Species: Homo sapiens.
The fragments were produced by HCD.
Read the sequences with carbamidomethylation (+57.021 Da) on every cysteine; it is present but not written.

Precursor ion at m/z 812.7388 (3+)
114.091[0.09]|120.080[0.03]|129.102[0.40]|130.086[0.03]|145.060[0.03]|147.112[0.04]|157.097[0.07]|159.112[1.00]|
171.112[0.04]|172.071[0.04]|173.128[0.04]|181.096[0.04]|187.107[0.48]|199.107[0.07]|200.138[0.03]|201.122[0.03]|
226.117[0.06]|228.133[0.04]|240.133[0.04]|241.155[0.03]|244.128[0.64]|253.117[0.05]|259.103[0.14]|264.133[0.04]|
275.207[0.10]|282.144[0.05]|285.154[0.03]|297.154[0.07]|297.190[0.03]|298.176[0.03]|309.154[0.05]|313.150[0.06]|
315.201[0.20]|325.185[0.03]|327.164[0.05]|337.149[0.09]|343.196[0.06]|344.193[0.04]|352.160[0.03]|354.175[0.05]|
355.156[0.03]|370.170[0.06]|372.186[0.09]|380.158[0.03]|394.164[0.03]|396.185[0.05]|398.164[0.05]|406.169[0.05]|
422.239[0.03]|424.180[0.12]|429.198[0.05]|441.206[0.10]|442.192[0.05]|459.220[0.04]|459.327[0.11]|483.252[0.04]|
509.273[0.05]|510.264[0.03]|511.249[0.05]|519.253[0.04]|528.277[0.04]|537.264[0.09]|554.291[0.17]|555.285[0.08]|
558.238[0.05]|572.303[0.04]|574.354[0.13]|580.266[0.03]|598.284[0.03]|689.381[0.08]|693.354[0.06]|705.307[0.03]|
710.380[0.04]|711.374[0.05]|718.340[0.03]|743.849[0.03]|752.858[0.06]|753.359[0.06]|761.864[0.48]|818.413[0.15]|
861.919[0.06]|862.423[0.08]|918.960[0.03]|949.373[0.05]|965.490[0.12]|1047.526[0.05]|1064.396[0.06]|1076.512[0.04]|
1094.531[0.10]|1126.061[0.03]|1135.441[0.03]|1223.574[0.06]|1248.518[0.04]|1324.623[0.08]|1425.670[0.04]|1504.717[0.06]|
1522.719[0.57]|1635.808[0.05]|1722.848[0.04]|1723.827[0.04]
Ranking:
1. SVGVSGNLSLPTTEEFEDDAIKK	firm
Protein match: Caspase-1 (CASP1, P29466)
Organism: Homo sapiens
Measured neutral mass: 2435.195 Da
Order taken from the database: S1-V2, S5-L8, F16-E17, A20-I21
Peaks accounted for: 159.112 is a(2), 244.128 is b(3), 1522.719 is y(13), 761.864 is y(13)^2+, 187.107 is b(2), 129.102 is y(1)-H2O, 315.201 is a(4), 259.103 is internal SGN, 574.354 is y(5), 965.490 is y(8), 459.327 is y(4), 275.207 is y(2), 1094.531 is y(9), 372.186 is internal SGNL, 689.381 is y(6), 862.423 is y(15)^2+ isotope, 1324.623 is y(11), 199.107 is internal PT, 157.097 is internal VG, 861.919 is y(15)^2+, 343.196 is b(4), 1223.574 is y(10), 753.359 is y(13)-H2O^2+ isotope, 1504.717 is y(13)-H2O, 752.858 is y(13)-H2O^2+, 226.117 is b(3)-H2O, 1635.808 is y(14), 558.238 is internal PTTEE, 429.198 is internal PTTE, 1722.848 is y(15), 1076.512 is y(9)-H2O, 1425.670 is y(12), 147.112 is y(1), 181.096 is internal PT-H2O, 171.112 is internal PT-CO, 483.252 is y(8)^2+, 228.133 is internal NL, 173.128 is internal LS-CO, 172.071 is internal GN, 285.154 is internal GNL, 145.060 is internal SG, 130.086 is y(1)-NH3, 705.307 is internal PTTEEF, 200.138 is internal NL-CO, 201.122 is internal LS, 325.185 is b(4)-H2O, 298.176 is internal SLP, 120.080 is imm(F)